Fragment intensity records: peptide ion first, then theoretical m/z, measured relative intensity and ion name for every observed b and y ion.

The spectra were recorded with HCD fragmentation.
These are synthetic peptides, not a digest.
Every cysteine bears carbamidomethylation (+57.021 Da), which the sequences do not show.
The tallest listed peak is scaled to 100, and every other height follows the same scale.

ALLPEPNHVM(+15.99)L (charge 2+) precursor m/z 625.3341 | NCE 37
132.102 18 y1
185.128 100 b2
279.137 11 y2
298.213 5 b3
378.206 6 y3
476.731 14 y8^2
515.265 25 y4
629.308 13 y5
726.360 95 y6
855.403 6 y7
952.456 38 y8

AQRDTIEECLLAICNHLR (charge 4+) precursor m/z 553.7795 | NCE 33
175.119 32 y1
200.103 6 b2
286.643 10 b5^2
288.203 20 y2
332.852 3 y8^3
350.171 21 y5^2
356.204 6 b3
406.713 41 y6^2
407.706 17 b7^2
423.890 4 y10^3
425.262 16 y3
442.232 84 y7^2
471.231 11 b4
472.228 8 b8^2
498.774 90 y8^2
539.305 32 y4
552.243 5 b9^2
555.316 35 y9^2
572.279 82 b5
581.296 3 y14^3
635.331 25 y10^2
685.363 64 b6
699.336 100 y5
699.853 13 y11^2
757.388 2 b13^2
764.374 8 y12^2
812.420 60 y6
814.405 50 b7
883.457 91 y7
943.448 29 b8
996.541 34 y8
1103.479 11 b9
1109.625 6 y9
1216.563 3 b10

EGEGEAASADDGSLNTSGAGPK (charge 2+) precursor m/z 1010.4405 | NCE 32
147.113 3 y1
187.071 68 b2
244.166 13 y2
301.187 34 y3
316.114 21 b3
372.224 17 y4
373.135 14 b4
429.246 36 y5
502.178 11 b5
516.278 36 y6
573.215 12 b6
617.325 34 y7
644.252 10 b7
731.368 37 y8
802.321 2 b9
844.452 23 y9
931.484 14 y10
988.506 61 y11
1032.375 2 b11
1103.533 37 y12
1218.560 59 y13
1289.597 58 y14
1376.629 100 y15
1447.666 59 y16
1518.703 32 y17
1647.746 2 y18
1704.767 2 y19

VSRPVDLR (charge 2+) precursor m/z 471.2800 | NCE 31
175.119 9 y1
187.108 1 b2
288.203 100 y2
300.179 1 y5^2
327.682 1 b6^2
343.209 9 b3
378.230 1 y6^2
403.230 1 y3
421.746 1 y7^2
440.262 1 b4
502.298 1 y4
539.330 1 b5
599.351 10 y5
654.357 76 b6
767.441 2 b7

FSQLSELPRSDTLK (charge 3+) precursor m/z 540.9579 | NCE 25
147.113 12 y1
235.108 27 b2
260.197 1 y2
361.245 7 y3
363.166 9 b3
408.732 6 y7^2
465.274 11 y8^2
476.250 5 b4
529.785 10 b9^2
529.796 10 y9^2
573.312 65 y10^2
629.854 86 y11^2
681.338 2 b12^2
693.883 100 y12^2
737.399 100 y13^2
816.457 4 y7
929.541 1 y8
1145.595 3 b10
1145.616 3 y10

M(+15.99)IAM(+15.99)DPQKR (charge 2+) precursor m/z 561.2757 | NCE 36
175.119 30 y1
261.127 26 b2
332.164 17 b3
528.325 100 y4
790.388 22 y6
861.425 23 y7

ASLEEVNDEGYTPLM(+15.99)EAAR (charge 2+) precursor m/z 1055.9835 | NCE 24
175.119 8 y1
246.156 10 y2
272.160 3 b3
317.193 8 y3
401.203 14 b4
446.236 11 y4
530.246 25 b5
593.271 11 y5
629.314 22 b6
706.355 2 y6
743.357 7 b7
791.364 1 y14^2
803.408 100 y7
855.886 1 y15^2
858.384 10 b8
904.456 54 y8
920.407 3 y16^2
976.949 1 y17^2
987.427 11 b9
1044.448 5 b10
1067.519 15 y9
1124.541 42 y10
1207.511 9 b11
1253.583 16 y11
1308.559 10 b12
1368.610 15 y12
1482.653 37 y13
1518.696 3 b14
1581.721 10 y14
1665.731 1 b15
1710.764 4 y15

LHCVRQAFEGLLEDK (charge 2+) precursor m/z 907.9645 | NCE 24
251.150 12 b2
262.140 21 y2
391.182 19 y3
504.266 38 y4
656.335 18 b11^2
666.350 11 b5
674.372 12 y6
777.398 37 b13^2
834.912 100 b14^2
1012.515 17 b8
1141.557 18 b9
1424.747 19 b12
1553.789 14 b13

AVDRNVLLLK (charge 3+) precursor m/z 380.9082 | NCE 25
147.113 19 y1
171.113 10 b2
187.144 1 y3^2
221.624 1 b4^2
243.686 1 y4^2
260.197 17 y2
278.646 1 b5^2
286.140 1 b3
293.220 1 y5^2
328.180 2 b6^2
373.281 17 y3
384.722 1 b7^2
428.292 9 y7^2
442.241 1 b4
485.806 100 y8^2
486.365 15 y4
535.340 34 y9^2
556.284 14 b5
585.433 1 y5
655.352 13 b6
699.476 1 y6
768.436 2 b7
881.520 1 b8

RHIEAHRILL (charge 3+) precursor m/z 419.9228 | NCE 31
132.102 32 y1
147.587 11 b2^2
268.651 33 b4^2
294.167 100 b2
326.219 25 y5^2
361.737 16 y6^2
450.749 58 b7^2
507.291 19 b8^2
514.371 32 y4
536.294 37 b4
607.331 24 b5
651.430 44 y5
722.467 50 y6
851.510 36 y7

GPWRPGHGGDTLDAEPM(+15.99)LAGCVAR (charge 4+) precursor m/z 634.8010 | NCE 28
155.081 1 b2
175.119 2 y1
246.156 2 y2
253.131 1 y4^2
281.642 1 y5^2
317.160 1 y6^2
341.161 1 b3
345.224 2 y3
373.703 1 y7^2
394.701 1 b7^2
411.204 1 b12^3
423.212 1 b8^2
447.220 2 y8^2
449.546 2 b13^3
473.225 3 b14^3
495.747 100 y9^2
497.262 8 b4
505.255 4 y4
509.236 2 b10^2
516.239 3 b15^3
548.590 3 b16^3
559.760 4 b11^2
560.268 3 y10^2
562.277 43 y5
594.315 1 b5
597.602 3 b17^3
616.302 8 b12^2
629.289 1 y18^3
633.314 36 y6
658.976 1 b19^3
673.815 31 b13^2
709.334 35 b14^2
709.842 25 y13^2
746.398 26 y7
760.366 7 y14^2
773.855 96 b15^2
788.395 3 b7
822.382 2 b16^2
845.417 1 b8
893.433 4 y8
895.899 14 b17^2
943.430 1 y18^2
952.441 1 b18^2
990.486 7 y9
1017.465 1 b10
1546.703 1 b15